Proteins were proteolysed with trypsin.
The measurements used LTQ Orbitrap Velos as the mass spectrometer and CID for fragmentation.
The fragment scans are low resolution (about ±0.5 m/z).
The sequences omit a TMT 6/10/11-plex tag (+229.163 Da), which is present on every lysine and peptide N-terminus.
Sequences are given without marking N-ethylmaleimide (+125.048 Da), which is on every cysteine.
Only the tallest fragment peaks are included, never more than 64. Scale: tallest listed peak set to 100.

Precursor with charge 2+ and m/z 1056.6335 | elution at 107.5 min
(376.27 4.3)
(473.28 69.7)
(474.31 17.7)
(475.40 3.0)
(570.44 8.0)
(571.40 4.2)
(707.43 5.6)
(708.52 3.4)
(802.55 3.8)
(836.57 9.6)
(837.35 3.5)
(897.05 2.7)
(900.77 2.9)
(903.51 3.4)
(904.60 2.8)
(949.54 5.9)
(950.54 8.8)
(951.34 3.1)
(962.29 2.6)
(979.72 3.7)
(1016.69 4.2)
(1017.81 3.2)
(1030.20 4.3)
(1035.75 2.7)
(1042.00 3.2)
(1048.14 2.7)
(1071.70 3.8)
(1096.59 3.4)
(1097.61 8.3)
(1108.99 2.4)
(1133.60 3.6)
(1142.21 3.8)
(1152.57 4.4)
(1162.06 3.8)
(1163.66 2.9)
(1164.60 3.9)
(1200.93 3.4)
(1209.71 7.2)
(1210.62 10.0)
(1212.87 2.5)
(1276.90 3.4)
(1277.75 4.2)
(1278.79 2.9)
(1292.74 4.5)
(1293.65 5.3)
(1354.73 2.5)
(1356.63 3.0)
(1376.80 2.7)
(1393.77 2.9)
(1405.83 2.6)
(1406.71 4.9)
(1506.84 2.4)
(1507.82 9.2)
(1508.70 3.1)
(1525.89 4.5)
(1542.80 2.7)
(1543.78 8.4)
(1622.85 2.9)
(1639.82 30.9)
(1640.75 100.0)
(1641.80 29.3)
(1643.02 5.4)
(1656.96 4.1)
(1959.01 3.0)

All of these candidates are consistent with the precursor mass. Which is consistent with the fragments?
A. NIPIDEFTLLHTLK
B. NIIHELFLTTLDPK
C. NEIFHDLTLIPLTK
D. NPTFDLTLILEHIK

B, sequence NIIHELFLTTLDPK. Series b and y, matched ions: 1 for A, 16 for B, 3 for C and 2 for D.

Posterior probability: 99%
Fragment matches:
376.27  y1
473.28  y2
802.55  y5
903.51  y6
1016.69  y7
1163.66  y8
1276.90  y9
1405.83  y10
1542.80  y11
707.43  b4
836.57  b5
949.54  b6
1096.59  b7
1209.71  b8
1639.82  b12
1525.89  y11-NH3
1292.74  b9-H2O
1293.65  b9-NH3
1393.77  b10-H2O
1506.84  b11-H2O
1507.82  b11-NH3
1622.85  b12-NH3
474.31  y2 isotope
1017.81  y7 isotope
1508.70  b11-NH3 isotope